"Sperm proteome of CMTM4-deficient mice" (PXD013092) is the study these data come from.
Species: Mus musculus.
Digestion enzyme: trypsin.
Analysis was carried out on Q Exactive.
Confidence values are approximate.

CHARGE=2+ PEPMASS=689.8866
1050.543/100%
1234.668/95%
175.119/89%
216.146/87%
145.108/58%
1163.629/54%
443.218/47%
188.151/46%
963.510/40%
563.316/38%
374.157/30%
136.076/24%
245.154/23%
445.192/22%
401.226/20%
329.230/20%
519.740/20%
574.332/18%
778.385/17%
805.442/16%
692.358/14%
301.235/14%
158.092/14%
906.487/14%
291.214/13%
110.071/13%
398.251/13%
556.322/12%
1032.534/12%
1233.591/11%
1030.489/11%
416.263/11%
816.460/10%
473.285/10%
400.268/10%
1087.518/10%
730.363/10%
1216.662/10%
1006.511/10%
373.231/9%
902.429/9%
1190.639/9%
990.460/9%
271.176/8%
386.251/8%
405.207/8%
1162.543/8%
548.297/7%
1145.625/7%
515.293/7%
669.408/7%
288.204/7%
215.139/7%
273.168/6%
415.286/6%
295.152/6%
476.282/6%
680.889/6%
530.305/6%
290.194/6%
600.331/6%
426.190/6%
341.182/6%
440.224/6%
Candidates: {"(itraq4)-AISGTLESSTIR": 0.99}
Elemental formula: C55[13C]3H103N16[15N]O21 | Matched intensity: 58% | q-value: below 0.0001 | Measured neutral mass: 1377.759 Da | Order not shown by the fragments: S9-T10
Ion assignments: 175.12 -> y1+ | 288.20 -> y2+ | 476.28 -> y4+ | 563.32 -> y5+ | 692.36 -> y6+ | 805.44 -> y7+ | 906.49 -> y8+ | 963.51 -> y9+ | 1050.54 -> y10+ | 1163.63 -> y11+ | 216.15 -> b1+ | 329.23 -> b2+ | 416.26 -> b3+ | 473.29 -> b4+ | 574.33 -> b5+ | 816.46 -> b7+ | 158.09 -> y1-NH3+ | 271.18 -> y2-NH3+ | 1032.53 -> y10-H2O+ | 1145.63 -> y11-H2O+ | 398.25 -> b3-H2O+ | 556.32 -> b5-H2O+ | 669.41 -> b6-H2O+ | 188.15 -> a1+ | 301.24 -> a2+ | 680.89 -> parent-H2O++ | 215.14 -> internal TL | 145.11 -> cleaved tag